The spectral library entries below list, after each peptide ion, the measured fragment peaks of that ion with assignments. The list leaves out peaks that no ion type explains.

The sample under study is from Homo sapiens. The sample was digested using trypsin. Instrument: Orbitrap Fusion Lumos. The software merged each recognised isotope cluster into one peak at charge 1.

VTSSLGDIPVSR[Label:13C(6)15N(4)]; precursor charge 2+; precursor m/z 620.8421
<pre>
173.128 : 158 = a(2)
183.113 : 50 = b(2)-H2O
185.127 : 77 = y(1)
201.123 : 184 = b(2)
270.145 : 155 = b(3)-H2O
357.177 : 79 = b(4)-H2O
433.750 : 30 = y(8)++
460.277 : 60 = a(5)
468.281 : 394 = y(4)
470.262 : 29 = b(5)-H2O
488.270 : 32 = b(5)
581.366 : 294 = y(5)
696.394 : 156 = y(6)
753.414 : 999 = y(7)
866.498 : 276 = y(8)
953.530 : 229 = y(9)
1040.562 : 685 = y(10)
1141.612 : 34 = y(11)
</pre>
ID confidence: 99%

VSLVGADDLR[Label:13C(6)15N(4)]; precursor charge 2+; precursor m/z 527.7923
<pre>
185.128 : 144 = y(1)
282.181 : 196 = b(3)-H2O
298.211 : 163 = y(2)
300.191 : 145 = b(3)
656.324 : 999 = y(6)
755.392 : 484 = y(7)
868.485 : 754 = y(8)
955.512 : 173 = y(9)
</pre>
ID confidence: 99%

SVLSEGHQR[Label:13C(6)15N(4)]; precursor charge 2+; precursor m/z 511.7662
<pre>
110.071 : 21 = H immonium
159.077 : 26 = internal-EG-CO
159.113 : 304 = a(2)
185.127 : 49 = y(1)
187.071 : 23 = internal-EG
187.108 : 192 = b(2)
201.123 : 27 = internal-LS
300.193 : 54 = b(3)
313.186 : 33 = y(2)
362.174 : 97 = y(6)++
409.711 : 40 = y(7)-H2O++
450.245 : 16 = y(3)
468.251 : 32 = y(8)++
507.266 : 150 = y(4)
636.310 : 148 = y(5)
705.325 : 24 = y(6)-H2O
723.342 : 599 = y(6)
818.409 : 21 = y(7)-H2O
836.426 : 999 = y(7)
1022.527 : 510 = p
</pre>
ID confidence: 99%